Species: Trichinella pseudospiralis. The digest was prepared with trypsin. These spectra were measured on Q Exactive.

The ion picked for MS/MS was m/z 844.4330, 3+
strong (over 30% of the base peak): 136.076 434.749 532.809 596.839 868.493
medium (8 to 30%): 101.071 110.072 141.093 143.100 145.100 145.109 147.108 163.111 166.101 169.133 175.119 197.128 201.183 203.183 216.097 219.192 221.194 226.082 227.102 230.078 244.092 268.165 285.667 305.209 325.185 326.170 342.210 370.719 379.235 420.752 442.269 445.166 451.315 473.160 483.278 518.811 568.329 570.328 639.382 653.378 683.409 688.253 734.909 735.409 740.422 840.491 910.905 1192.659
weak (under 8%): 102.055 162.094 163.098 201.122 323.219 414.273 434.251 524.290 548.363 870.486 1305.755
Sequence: [iTRAQ8plex]-HQLGQPVAGLYFISQNDNEP
Probability correct: 0.99
Molecular formula: C106[13C]7H171N30[15N]O35
Calculated monoisotopic mass: 2530.2759 Da
Precursor mass error: +0.5 ppm
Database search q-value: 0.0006
Protein: OV-16 antigen (OV16, A0A0V1FJF8)
Position in protein: 151-170
Neutral mass: 2530.277 Da
Order taken from the database: F12-P20
Interpreted peaks: Q immonium = 101.071 | E immonium = 102.055 | H immonium = 110.072 | Y immonium = 136.076 | internal PV-CO = 169.133 | internal PV = 197.128 | internal IS = 201.122 | internal SQ = 216.097 | internal NE-H2O = 226.082 | y2-H2O = 227.102 | internal ND = 230.078 | internal NE = 244.092 | internal PVA = 268.165 | b2++ = 285.667 | cleaved tag = 305.209 | internal QPV = 325.185 | b3++ = 342.210 | b4++ = 370.719 | a1 = 414.273 | b5++ = 434.749 | b1 = 442.269 | internal SQND = 445.166 | internal NDNE = 473.160 | b6++ = 483.278 | b7-NH3++ = 524.290 | b7++ = 532.809 | b8++ = 568.329 | b2 = 570.328 | b9++ = 596.839 | b10++ = 653.378 | b3 = 683.409 | b11++ = 734.909 | b11++ isotope = 735.409 | b4 = 740.422 | a5 = 840.491 | b5 = 868.493 | b9 = 1192.659 | b10 = 1305.755